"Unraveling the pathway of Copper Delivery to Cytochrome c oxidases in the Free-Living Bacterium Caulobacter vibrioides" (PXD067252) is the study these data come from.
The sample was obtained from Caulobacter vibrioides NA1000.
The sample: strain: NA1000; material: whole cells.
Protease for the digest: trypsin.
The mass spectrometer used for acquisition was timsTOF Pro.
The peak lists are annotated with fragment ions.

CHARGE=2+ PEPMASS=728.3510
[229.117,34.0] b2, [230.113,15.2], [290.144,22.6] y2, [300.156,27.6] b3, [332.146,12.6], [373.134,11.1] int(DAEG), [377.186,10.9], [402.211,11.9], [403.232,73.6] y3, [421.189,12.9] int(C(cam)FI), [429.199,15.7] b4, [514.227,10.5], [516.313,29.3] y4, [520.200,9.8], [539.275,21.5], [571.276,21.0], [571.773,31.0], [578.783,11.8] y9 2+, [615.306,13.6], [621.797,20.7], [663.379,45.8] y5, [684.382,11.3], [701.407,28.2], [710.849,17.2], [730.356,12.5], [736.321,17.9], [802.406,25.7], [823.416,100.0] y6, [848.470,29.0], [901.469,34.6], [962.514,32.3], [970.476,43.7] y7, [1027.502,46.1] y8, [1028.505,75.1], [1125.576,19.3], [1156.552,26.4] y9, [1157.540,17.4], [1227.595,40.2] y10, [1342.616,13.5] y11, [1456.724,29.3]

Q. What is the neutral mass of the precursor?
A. By the relation M = (m/z − 1.00728) × 2, M is 1454.687 Da.

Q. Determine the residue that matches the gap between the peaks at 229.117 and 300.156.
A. Observed 71.039, residue mass 71.037, matched to alanine (A).

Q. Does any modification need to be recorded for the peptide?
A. The answer is yes: carbamidomethylation on C7.

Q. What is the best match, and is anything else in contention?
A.
#1 LDAEGFC(cam)FIIDR (almost certain, 99%)

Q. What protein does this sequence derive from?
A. 3-methylmercaptopropionyl-CoA ligase (CCNA_01382, A0A0H3C6D9), residues 467 to 478.

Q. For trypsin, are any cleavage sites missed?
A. No missed cleavages.

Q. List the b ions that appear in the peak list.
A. b2, b3 and b4.

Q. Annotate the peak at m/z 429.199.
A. The m/z 429.199 peak is b4, meaning the first 4 residues (LDAE), charge 1+.